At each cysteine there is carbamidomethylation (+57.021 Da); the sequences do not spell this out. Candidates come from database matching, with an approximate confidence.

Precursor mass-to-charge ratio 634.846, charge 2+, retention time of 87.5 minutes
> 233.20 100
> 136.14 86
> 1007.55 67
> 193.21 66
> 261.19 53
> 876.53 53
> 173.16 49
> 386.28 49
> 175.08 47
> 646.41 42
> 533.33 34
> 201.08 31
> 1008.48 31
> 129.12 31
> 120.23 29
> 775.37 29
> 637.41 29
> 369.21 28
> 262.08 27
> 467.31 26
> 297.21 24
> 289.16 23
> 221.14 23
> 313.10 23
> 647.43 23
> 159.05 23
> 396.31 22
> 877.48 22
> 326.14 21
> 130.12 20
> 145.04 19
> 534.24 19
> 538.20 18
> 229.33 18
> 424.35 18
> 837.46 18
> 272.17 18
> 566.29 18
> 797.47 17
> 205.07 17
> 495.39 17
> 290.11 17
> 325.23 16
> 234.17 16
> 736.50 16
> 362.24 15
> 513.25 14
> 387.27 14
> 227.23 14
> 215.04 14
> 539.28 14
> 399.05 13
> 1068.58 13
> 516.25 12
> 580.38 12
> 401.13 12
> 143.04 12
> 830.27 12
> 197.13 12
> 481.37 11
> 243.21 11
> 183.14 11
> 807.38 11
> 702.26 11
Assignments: 175.08 y2, 533.33 y6, 325.23 b4, 424.35 b5, 495.39 b6, 566.29 b7, 637.41 b8, 736.50 b9, 807.38 b10, 1007.55 b12, 129.12 a2, 297.21 a4, 396.31 a5, 467.31 a6, 1008.48 b12 M+1
Likeliest peptide: VGPAVAAAVAEASGV (99%)
Calculated monoisotopic mass: 1267.6772 Da
Measured neutral mass: 1267.677 Da
Stretches of unproven order: V1-A4, E11-A12, G14-V15

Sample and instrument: Taxon: Mycolicibacterium smegmatis. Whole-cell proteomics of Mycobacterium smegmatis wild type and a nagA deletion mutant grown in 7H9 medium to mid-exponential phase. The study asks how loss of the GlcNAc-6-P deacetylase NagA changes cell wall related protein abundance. Experimental condition: material: whole cells; medium: Middlebrook 7H9; time: mid-exponential phase (OD600 0.8); genotype: nagA deletion mutant. For digestion, trypsin was used. Instrument | Orbitrap Fusion. Fragment masses are of low resolution, good to about 0.5 m/z.